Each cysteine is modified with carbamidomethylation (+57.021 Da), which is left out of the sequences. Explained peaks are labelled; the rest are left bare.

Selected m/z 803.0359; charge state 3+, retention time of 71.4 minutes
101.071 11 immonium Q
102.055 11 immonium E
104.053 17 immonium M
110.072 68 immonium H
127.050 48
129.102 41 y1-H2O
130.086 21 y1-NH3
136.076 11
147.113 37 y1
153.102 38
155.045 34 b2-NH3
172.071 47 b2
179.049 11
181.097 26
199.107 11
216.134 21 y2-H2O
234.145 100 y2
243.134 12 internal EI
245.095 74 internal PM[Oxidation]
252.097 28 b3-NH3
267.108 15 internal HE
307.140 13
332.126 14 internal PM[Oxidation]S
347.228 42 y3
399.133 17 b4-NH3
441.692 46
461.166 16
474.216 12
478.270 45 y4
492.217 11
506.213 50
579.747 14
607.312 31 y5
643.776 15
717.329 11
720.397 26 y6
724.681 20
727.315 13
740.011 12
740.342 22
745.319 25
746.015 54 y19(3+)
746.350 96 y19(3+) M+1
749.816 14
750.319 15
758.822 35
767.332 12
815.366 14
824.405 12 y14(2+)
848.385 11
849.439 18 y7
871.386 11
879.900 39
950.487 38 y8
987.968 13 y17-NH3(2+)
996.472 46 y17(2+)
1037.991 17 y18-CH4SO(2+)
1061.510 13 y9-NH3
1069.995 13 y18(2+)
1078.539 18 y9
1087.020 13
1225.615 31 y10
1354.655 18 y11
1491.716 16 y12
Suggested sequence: GNPM[Oxidation]SEQGVHEFQTEIEMLSK (99%)
Modifications: oxidation on M4
Chemical formula: C101H159N27O37S2
Mass error: +1.1 ppm
Bonds covered: 16 of 20
Neutral mass: 2406.086 Da
Residues whose order the peaks leave open: G1-N2, S5-Q7, G8-V9

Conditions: The sample comes from Arabidopsis thaliana. Digested with trypsin. The peptide ions were fragmented by HCD; the mass spectrometer was Q Exactive HF-X.